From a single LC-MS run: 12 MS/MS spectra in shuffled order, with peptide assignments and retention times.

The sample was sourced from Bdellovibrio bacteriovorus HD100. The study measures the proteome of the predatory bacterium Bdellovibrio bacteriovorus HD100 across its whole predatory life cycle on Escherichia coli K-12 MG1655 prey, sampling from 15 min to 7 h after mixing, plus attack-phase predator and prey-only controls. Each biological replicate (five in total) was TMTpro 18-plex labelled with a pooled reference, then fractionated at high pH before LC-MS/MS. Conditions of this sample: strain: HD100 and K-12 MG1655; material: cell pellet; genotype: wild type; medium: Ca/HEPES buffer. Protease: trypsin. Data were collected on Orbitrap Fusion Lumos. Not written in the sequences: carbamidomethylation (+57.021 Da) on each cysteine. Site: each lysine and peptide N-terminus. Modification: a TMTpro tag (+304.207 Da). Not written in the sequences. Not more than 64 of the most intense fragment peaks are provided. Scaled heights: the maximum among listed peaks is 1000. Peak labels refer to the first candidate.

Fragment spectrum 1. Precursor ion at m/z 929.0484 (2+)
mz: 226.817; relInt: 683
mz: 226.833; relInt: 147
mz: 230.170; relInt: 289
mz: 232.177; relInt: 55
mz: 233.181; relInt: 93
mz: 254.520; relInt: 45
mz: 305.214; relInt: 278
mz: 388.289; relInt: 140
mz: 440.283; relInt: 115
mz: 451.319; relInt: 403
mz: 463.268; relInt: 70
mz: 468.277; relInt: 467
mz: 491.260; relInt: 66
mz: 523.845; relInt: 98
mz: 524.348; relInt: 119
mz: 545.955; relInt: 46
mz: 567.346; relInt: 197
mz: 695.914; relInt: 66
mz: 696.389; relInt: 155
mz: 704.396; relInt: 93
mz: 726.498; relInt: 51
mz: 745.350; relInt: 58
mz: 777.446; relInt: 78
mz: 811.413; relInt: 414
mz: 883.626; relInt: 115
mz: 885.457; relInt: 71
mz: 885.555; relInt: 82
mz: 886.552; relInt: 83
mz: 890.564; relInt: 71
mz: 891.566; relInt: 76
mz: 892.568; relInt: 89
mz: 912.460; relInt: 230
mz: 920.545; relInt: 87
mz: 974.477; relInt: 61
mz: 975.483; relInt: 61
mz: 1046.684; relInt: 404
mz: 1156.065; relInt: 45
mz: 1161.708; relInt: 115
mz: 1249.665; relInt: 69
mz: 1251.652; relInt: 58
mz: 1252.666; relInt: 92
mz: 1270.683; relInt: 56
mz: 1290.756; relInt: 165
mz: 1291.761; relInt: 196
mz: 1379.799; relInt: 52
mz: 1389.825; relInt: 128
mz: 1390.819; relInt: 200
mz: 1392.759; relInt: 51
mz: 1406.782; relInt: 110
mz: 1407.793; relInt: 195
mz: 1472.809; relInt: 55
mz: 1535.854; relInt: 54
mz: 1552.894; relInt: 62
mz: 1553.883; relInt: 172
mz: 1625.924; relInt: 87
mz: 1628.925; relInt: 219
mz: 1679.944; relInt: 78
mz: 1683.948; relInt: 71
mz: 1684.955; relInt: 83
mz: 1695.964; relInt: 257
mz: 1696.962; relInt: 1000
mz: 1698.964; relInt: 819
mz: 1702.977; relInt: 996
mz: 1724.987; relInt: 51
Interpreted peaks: y1 +K = 451.319; y2 +K = 883.626; y3 +Y = 1046.684; y4 +D = 1161.708; y5 +E = 1290.756; y6 +V = 1389.825; b1 +Y = 468.277; b2 +V = 567.346; b3 +E = 696.389; b4 +D = 811.413; b5 +Y = 974.477; b6 +K = 1406.782; a1 = 440.283; precursor-NH3(2+) = 920.545; tag ion = 305.214; b5 isotope = 975.483; y5 isotope = 1291.761; y6 isotope = 1390.819
Hits: {"YVEDYKK": "99%"}
Eluted at 51.8 min

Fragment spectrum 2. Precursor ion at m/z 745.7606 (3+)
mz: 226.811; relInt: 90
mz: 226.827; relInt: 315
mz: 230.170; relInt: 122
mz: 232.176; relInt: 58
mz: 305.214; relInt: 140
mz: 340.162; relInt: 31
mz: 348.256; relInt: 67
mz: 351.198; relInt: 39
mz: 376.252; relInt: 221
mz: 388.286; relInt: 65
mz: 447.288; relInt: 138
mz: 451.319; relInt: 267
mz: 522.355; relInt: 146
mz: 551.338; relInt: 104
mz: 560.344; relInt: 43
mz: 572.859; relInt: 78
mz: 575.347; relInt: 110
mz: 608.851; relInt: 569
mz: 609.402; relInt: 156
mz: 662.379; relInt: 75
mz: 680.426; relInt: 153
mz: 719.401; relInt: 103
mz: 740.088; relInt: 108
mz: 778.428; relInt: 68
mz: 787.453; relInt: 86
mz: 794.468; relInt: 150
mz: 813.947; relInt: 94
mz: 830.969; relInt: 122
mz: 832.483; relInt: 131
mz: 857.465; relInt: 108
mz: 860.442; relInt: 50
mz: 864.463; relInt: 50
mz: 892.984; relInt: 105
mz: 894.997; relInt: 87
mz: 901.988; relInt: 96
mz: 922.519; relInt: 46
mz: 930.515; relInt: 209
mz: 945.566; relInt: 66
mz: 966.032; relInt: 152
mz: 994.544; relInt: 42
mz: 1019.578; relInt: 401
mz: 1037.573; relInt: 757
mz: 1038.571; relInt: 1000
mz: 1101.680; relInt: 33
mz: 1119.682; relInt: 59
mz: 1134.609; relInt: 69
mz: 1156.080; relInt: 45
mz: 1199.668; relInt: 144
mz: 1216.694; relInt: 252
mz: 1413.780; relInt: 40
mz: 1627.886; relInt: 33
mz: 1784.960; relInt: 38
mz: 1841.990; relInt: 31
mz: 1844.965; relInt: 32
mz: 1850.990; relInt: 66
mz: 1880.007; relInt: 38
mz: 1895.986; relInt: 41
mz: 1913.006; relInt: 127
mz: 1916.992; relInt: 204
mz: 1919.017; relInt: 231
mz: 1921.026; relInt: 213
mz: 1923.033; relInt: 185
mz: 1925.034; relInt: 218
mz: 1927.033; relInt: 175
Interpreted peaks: y1 +K = 451.319; y2 +A = 522.355; y4 +AS = 680.426; y5 +N = 794.468; y6 +Q = 922.519; y7 +P = 1019.578; y8 +D = 1134.609; y12(2+) = 787.453; y13(2+) +S = 830.969; y14(2+) +Q = 894.997; y15(2+) +A = 930.515; b1 +A = 376.252; b2 +A = 447.288; b3 +Q = 575.347; b4 +S = 662.379; b5 +G = 719.401; b6 +L = 832.483; b7 +L = 945.566; b8 +R = 1101.680; b8(2+) = 551.338; b9 +D = 1216.694; b9(2+) = 608.851; b12(2+) +PQN = 778.428; b13(2+) +A = 813.947; b14(2+) +S = 857.465; b15 +A = 1784.960; b15(2+) = 892.984; b9-NH3 = 1199.668; a1 = 348.256; precursor-NH3(3+) = 740.088; int. PQN = 340.162; tag ion = 305.214
Hits: {"AAQSGLLRDPQNASAK": "99%"}
Eluted at 49.2 min

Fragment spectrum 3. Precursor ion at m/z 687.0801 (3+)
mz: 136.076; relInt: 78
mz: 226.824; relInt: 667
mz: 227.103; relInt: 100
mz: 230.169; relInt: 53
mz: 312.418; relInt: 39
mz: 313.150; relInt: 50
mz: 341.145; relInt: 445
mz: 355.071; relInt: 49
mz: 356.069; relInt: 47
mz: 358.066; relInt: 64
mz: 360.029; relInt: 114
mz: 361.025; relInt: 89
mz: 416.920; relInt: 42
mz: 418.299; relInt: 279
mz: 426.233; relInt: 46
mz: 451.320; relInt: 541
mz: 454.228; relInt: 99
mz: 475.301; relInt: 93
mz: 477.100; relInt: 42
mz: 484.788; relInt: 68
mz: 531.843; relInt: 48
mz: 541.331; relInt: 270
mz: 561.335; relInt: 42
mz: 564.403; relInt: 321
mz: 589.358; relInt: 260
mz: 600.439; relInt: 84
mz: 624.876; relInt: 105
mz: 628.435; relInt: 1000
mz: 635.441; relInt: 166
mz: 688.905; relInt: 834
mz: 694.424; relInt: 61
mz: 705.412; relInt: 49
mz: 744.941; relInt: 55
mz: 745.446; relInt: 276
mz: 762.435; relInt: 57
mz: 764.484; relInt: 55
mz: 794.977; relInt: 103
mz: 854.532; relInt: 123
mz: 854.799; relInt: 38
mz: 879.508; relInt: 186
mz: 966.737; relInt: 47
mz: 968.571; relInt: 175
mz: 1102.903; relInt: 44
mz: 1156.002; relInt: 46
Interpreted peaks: y1 +K = 451.320; y2 +I = 564.403; y3 +A = 635.441; y4 +E = 764.484; y5 +D = 879.508; b1 +L = 418.299; b3 +PI = 628.435; b5 +PE = 854.532; b6 +N = 968.571; a3 = 600.439; int. PEN = 341.145; int. IPEN = 454.228
Hits: {"LPIPENLVDEAIK": "99%"}
Eluted at 88.4 min

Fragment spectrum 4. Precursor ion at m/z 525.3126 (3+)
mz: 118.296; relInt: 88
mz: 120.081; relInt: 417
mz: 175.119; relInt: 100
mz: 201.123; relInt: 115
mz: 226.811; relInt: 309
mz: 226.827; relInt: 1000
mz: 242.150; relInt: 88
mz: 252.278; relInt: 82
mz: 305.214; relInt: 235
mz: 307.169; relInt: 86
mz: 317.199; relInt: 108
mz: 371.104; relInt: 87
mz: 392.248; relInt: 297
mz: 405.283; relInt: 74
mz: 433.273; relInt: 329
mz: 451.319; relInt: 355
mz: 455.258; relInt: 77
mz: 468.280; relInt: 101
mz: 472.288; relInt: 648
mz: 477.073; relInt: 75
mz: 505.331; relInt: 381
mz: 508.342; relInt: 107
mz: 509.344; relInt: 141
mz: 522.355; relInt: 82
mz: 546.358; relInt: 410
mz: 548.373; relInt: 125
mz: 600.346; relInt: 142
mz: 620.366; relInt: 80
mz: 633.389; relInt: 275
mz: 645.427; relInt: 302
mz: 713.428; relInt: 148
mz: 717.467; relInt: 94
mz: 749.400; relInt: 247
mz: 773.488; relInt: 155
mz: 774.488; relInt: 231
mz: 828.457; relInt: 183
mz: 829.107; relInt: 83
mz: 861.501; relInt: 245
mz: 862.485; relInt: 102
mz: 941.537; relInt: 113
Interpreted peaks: y1 +R = 175.119; y4 +PSL = 472.288; y5 +Q = 600.346; y6 +I = 713.428; y7 +D = 828.457; y8 +L = 941.537; b1 +S = 392.248; b2 +L = 505.331; b3 +Q = 633.389; b5 +LD = 861.501; y4-NH3 = 455.258; tag ion = 305.214
Hits: {"SLQLDIQPSLR": "99%"}
Eluted at 72.1 min

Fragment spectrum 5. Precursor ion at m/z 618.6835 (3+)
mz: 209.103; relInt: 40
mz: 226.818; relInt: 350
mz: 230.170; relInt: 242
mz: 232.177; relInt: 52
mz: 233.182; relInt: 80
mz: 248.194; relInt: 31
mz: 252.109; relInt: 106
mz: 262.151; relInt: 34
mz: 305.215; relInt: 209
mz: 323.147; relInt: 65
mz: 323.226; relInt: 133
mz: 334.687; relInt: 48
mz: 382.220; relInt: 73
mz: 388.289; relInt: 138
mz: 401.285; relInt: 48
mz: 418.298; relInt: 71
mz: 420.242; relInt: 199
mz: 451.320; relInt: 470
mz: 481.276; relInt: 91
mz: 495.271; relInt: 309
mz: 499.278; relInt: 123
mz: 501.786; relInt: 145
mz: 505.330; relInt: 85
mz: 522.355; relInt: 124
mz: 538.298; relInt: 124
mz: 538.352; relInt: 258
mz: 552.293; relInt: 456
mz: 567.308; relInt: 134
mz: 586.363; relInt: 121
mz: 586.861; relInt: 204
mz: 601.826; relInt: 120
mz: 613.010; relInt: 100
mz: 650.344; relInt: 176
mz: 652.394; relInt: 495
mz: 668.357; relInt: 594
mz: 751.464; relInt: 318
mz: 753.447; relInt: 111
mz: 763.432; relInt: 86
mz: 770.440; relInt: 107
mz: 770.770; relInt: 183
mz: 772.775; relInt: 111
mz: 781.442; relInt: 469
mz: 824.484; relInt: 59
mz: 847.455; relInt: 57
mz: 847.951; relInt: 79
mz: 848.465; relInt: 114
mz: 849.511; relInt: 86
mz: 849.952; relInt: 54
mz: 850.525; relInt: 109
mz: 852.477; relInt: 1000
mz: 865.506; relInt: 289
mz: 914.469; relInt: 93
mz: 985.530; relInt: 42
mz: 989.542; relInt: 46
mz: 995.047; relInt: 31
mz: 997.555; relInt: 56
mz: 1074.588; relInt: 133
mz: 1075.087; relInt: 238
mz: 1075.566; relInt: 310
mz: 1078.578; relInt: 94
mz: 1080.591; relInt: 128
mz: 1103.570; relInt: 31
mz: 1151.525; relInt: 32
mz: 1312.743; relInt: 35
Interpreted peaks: y1 +K = 451.320; y2 +S = 538.352; y3 +N = 652.394; y4 +V = 751.464; y5 +N = 865.506; y6(2+) +H = 501.786; b1 +D = 420.242; b2 +F = 567.308; b3 +T = 668.357; b4 +I = 781.442; b5 +A = 852.477; b6 +H = 989.542; b6(2+) = 495.271; b7(2+) +N = 552.293; b8(2+) +V = 601.826; y6-NH3 = 985.530; b3-H2O = 650.344; b4-H2O = 763.432; a4 = 753.447; a5 = 824.484; precursor-NH3(3+) = 613.010; int. AH = 209.103; int. HN = 252.109; int. AHN = 323.147; tag ion = 305.215
Hits: {"DFTIAHNVNSK": "99%"}
Eluted at 53.4 min

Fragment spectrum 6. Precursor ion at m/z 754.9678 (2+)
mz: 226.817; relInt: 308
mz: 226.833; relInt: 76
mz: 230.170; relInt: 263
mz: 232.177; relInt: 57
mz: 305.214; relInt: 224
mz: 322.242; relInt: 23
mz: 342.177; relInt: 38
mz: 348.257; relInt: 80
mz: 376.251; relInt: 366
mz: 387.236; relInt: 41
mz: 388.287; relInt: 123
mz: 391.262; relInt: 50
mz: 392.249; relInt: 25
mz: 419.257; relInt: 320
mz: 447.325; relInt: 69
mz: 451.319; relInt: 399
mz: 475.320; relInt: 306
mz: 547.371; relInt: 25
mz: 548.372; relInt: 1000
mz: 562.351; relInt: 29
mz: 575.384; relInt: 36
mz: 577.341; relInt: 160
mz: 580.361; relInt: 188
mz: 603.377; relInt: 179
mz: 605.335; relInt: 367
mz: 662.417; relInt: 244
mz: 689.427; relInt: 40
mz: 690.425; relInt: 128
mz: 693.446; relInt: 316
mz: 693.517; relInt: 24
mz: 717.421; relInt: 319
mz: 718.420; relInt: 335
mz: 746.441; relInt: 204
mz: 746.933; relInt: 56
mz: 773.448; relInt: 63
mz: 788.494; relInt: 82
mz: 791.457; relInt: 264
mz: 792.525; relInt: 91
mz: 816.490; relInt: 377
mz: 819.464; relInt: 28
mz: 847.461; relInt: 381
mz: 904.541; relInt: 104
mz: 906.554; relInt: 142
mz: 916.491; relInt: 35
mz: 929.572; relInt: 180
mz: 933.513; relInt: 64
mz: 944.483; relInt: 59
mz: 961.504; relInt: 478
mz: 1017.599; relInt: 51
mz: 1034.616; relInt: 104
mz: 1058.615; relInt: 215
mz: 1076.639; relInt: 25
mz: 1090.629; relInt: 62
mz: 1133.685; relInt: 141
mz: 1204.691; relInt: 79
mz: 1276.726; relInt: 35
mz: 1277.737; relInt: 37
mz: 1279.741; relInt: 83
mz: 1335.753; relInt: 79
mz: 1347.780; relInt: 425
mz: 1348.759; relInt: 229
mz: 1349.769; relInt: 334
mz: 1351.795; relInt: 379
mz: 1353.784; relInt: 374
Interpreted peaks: y1 +K = 451.319; y2 +E = 580.361; y3 +L = 693.446; y5 +NV = 906.554; y6 +Q = 1034.616; y7 +V = 1133.685; b1 +A = 376.251; b2 +V = 475.320; b3 +Q = 603.377; b4 +N = 717.421; b5 +V = 816.490; b6 +L = 929.572; b7 +E = 1058.615; y2-H2O = 562.351; a1 = 348.257; a2 = 447.325; a3 = 575.384; a4 = 689.427; a5 = 788.494; int. VQN = 342.177; tag ion = 305.214
Hits: {"AVQNVLEK": "99%"}
Apparently also in the isolation window: NWIENPK, 2+, precursor 754.94. Ions: y2 = 548.372; b2 = 605.335; y3 = 662.417; b3 = 718.420; y4 = 791.457; b4 = 847.461; y5 = 904.541; b5 = 961.504
Eluted at 60.8 min

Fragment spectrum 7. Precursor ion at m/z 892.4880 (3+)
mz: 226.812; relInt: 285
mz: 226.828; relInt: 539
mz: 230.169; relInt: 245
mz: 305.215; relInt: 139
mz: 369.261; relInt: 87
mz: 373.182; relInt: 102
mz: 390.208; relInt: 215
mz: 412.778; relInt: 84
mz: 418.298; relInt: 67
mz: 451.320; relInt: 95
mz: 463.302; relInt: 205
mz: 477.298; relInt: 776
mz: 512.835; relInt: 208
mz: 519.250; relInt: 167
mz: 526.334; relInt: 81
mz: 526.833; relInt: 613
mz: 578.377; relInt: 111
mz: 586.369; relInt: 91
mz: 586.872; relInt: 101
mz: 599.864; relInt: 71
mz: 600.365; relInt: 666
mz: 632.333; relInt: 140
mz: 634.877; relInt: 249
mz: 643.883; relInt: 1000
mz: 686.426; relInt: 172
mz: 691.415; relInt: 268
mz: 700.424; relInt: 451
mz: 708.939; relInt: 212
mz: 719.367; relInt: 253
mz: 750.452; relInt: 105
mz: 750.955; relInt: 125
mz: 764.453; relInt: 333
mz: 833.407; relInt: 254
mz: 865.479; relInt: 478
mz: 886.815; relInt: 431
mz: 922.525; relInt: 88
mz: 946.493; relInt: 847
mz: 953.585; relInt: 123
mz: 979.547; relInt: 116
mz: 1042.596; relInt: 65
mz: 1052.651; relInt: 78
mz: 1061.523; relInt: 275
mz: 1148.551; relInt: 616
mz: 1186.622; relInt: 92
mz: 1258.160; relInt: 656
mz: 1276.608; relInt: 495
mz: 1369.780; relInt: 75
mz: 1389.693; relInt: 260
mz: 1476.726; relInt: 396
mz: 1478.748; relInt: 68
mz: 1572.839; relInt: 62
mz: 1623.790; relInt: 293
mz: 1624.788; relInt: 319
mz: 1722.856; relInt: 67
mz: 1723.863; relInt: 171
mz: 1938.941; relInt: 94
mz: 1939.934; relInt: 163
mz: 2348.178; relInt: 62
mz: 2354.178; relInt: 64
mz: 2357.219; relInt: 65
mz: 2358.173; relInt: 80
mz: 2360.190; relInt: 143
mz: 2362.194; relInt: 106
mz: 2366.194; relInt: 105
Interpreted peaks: y3 +NTR = 390.208; y4 +E = 519.250; y5 +L = 632.333; y6 +S = 719.367; y7 +N = 833.407; y8 +L = 946.493; y9 +D = 1061.523; y10 +S = 1148.551; y11 +Q = 1276.608; y12 +L = 1389.693; y13 +S = 1476.726; y14 +F = 1623.790; y15 +V = 1722.856; y17 +SE = 1938.941; b1(2+) +K = 369.261; b2(2+) +S = 412.778; b3 +E = 953.585; b3(2+) = 477.298; b4 +V = 1052.651; b4(2+) = 526.833; b5(2+) +F = 600.365; b6(2+) +S = 643.883; b7(2+) +L = 700.424; b8(2+) +Q = 764.453; b10(2+) +SD = 865.479; y3-NH3 = 373.182; b6-H2O(2+) = 634.877; b7-H2O(2+) = 691.415; precursor-NH3(3+) = 886.815; tag ion = 305.215; y14 isotope = 1624.788; y17 isotope = 1939.934
Hits: {"KSEVFSLQSDLNSLENTR": "99%"}
Eluted at 79.6 min

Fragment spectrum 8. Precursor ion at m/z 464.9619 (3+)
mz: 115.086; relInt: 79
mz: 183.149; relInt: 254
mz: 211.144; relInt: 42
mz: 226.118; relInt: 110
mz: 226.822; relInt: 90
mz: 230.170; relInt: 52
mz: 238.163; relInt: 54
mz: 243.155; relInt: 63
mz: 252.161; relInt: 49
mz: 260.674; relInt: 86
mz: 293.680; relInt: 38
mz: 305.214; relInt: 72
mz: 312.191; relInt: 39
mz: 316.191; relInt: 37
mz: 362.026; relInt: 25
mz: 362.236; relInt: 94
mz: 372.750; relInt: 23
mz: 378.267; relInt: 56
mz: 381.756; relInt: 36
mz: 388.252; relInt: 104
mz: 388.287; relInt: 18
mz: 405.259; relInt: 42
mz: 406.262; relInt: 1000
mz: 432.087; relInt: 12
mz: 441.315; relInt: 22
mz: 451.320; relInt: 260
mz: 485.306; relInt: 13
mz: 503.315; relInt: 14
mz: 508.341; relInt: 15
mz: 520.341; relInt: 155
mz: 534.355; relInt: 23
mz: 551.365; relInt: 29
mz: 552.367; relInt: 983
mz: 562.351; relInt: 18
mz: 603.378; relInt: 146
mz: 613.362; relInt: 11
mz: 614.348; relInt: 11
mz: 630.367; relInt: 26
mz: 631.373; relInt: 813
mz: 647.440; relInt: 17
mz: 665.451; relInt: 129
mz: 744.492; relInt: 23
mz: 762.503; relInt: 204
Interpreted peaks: y1 +K = 451.320; y2 +T = 552.367; y3 +I = 665.451; y4 +P = 762.503; y4(2+) = 381.756; b1 +T = 406.262; b2 +P = 503.315; b3 +Q = 631.373; y2-H2O = 534.355; y3-H2O = 647.440; y4-H2O = 744.492; y4-H2O(2+) = 372.750; b2-H2O = 485.306; b3-H2O = 613.362; b3-NH3 = 614.348; a1 = 378.267; a3 = 603.378; int. PI-CO = 183.149; int. PI = 211.144; int. PQ = 226.118; int. PIT = 312.191; tag ion = 305.214
Hits: {"TPQPITK": "99%"}
Eluted at 47.8 min

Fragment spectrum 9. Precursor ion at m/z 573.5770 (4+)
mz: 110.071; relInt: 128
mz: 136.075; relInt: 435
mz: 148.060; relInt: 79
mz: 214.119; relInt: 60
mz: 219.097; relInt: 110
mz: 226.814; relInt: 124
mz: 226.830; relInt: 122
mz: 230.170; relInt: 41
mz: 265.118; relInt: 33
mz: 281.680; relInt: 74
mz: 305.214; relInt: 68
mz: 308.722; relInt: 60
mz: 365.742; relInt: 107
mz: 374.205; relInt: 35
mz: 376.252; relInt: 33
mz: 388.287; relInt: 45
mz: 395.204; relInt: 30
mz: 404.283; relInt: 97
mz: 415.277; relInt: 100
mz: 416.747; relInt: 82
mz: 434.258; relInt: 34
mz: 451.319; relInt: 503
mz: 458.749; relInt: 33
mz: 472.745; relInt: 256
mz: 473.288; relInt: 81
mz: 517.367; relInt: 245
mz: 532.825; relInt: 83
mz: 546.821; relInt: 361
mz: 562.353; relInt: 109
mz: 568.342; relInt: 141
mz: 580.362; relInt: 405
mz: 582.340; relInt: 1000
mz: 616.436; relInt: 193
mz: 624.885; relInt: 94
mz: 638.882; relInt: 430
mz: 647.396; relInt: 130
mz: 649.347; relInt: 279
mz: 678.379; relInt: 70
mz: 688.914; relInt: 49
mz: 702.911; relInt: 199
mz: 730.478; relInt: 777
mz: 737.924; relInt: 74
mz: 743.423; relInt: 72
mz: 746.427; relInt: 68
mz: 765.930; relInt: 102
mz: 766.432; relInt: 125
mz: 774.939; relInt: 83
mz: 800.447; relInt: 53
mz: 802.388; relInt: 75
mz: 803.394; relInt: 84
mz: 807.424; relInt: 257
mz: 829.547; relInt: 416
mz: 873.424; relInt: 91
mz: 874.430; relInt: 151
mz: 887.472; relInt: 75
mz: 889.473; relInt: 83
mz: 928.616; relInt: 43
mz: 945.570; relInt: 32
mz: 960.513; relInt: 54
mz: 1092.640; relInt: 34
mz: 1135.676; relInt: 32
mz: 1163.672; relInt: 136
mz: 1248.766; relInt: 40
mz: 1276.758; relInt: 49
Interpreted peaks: y1 +K = 451.319; y2 +E = 580.362; y3 +Y = 743.423; y4 +G = 800.447; y5 +S = 887.472; b4(2+) = 416.747; b5 +I = 945.570; b5(2+) = 473.288; b6 +F = 1092.640; b6(2+) = 546.821; b7 +A = 1163.672; b7(2+) = 582.340; b8 +L = 1276.758; b8(2+) = 638.882; b9(2+) +Q = 702.911; b10(2+) +S = 746.427; b11(2+) +G = 774.939; y2-H2O = 562.353; y2-H2O(2+) = 281.680; b11-H2O(2+) = 765.930; b11-NH3(2+) = 766.432; a7 = 1135.676; a8 = 1248.766; immonium Y = 136.075; tag ion = 305.214
Hits: {"IREEIFALQSGYEK": "99%"}
Apparently also in the isolation window: VIVNVVAE, 2+, precursor 573.86. Ions: y1 = 148.060; y2 = 219.097; b2 = 517.367; b3 = 616.436; b4 = 730.478; b5 = 829.547; b6 = 928.616
Eluted at 75.2 min

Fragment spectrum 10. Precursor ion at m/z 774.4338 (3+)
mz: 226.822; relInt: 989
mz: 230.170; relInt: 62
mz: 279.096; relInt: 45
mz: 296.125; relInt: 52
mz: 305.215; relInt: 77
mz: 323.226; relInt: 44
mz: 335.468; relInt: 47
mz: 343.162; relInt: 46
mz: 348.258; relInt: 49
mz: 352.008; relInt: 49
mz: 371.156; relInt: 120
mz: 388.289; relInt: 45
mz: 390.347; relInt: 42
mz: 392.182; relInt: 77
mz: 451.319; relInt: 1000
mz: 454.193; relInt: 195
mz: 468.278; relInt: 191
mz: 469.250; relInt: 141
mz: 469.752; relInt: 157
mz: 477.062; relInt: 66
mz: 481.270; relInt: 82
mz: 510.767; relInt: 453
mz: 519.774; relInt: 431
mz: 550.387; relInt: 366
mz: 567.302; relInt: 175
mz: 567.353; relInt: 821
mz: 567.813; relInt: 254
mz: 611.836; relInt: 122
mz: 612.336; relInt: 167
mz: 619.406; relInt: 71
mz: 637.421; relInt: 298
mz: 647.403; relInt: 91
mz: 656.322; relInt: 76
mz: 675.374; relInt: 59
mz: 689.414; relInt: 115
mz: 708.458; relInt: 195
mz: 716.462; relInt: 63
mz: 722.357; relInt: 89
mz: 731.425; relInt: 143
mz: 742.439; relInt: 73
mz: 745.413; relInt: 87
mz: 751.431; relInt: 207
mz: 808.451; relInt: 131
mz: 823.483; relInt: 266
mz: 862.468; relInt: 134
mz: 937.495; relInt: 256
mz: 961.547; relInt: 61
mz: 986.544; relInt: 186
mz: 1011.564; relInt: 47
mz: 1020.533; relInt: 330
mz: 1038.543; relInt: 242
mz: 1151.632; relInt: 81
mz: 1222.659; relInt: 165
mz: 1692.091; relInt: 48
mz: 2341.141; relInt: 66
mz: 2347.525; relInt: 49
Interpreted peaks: y1 +K = 451.319; y2 +V = 550.387; y3 +S = 637.421; y4 +A = 708.458; y5 +D = 823.483; y6 +Y = 986.544; b1 +Y = 468.278; b4 +VPS = 751.431; b5 +G = 808.451; b6 +E = 937.495; b7 +T = 1038.543; b8 +L = 1151.632; b9 +A = 1222.659; y3-H2O = 619.406; b7-H2O = 1020.533; int. YD = 279.096; int. PSGE = 371.156; int. IYD = 392.182; tag ion = 305.215
Hits: {"YVPSGETLAIYDASVK": "99%"}
Eluted at 78.8 min

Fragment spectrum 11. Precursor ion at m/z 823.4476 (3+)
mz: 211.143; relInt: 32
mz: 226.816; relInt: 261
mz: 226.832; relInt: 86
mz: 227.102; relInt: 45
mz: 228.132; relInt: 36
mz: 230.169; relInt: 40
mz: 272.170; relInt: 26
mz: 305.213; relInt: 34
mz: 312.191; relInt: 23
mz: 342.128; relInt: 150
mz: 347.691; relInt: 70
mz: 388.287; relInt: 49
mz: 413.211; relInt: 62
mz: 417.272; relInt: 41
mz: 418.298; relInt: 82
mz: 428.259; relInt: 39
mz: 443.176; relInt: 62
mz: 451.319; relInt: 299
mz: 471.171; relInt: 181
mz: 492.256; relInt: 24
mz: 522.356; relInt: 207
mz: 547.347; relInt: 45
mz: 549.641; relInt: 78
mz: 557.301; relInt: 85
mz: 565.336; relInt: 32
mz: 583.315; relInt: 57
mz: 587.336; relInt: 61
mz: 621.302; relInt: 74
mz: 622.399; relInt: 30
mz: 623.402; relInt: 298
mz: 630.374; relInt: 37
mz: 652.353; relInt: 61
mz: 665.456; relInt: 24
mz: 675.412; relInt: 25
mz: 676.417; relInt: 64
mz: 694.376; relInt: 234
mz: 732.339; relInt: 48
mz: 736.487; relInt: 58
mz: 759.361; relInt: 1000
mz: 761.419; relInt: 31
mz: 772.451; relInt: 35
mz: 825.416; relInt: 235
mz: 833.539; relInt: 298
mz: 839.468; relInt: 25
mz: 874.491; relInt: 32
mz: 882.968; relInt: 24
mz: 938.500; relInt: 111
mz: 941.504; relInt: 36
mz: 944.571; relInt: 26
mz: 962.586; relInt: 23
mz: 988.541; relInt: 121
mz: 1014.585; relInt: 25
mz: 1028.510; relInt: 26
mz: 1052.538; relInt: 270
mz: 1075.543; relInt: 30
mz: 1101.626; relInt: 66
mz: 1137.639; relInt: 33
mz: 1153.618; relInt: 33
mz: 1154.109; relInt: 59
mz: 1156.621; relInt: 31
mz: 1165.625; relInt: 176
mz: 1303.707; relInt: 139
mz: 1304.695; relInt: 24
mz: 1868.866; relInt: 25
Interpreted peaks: y1 +K = 451.319; y2 +A = 522.356; y3 +T = 623.402; y4 +I = 736.487; y5 +P = 833.539; y5(2+) = 417.272; y6 +E = 962.586; y9 +PED = 1303.707; y9(2+) = 652.353; b1 +I = 418.298; b2 +M[Oxidation] = 565.336; b3 +E = 694.376; b4 +M = 825.416; b5 +L = 938.500; b6 +N = 1052.538; b7 +I = 1165.625; y6-H2O = 944.571; b3-CH4SO = 630.374; b4-CH4SO = 761.419; b6-CH4SO = 988.541; b7-CH4SO = 1101.626; int. IP = 211.143; int. PE = 227.102; int. LN = 228.132; int. PIT = 312.191; int. PED = 342.128; int. PEDE = 471.171; tag ion = 305.213
Hits: {"IM[Oxidation]EMLNIPEDEPITAK": "99%"}
Eluted at 83.2 min

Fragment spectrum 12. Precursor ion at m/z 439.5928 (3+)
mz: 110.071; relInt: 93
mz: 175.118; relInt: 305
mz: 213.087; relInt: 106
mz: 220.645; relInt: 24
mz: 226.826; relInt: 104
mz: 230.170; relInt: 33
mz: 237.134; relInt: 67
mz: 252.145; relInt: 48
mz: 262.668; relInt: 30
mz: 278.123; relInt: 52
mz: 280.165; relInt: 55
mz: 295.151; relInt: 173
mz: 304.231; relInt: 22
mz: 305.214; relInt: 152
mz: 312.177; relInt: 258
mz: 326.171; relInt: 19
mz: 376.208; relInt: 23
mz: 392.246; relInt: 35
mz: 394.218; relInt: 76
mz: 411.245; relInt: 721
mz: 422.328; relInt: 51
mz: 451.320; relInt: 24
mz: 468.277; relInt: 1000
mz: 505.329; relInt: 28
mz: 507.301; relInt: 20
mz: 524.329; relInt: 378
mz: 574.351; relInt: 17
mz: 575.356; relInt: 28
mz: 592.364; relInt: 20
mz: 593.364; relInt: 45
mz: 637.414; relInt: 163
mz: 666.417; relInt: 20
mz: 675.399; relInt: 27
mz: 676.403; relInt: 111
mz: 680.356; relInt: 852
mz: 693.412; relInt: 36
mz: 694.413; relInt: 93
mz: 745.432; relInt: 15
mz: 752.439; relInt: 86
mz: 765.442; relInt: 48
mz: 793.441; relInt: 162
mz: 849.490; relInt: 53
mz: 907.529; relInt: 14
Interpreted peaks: y1 +R = 175.118; y2 +H = 312.177; y3 +V = 411.245; y4 +I = 524.329; y4(2+) = 262.668; y5 +L = 637.414; y6 +D = 752.439; y7 +P = 849.490; b1 +Y = 468.277; b3 +PD = 680.356; b4 +L = 793.441; y2-NH3 = 295.151; y3-NH3 = 394.218; y4-NH3 = 507.301; a4 = 765.442; int. PD = 213.087; int. VH = 237.134; int. PDL = 326.171; immonium H = 110.071; tag ion = 305.214
Hits: {"YPDLIVHR": "99%"}
Eluted at 57.2 min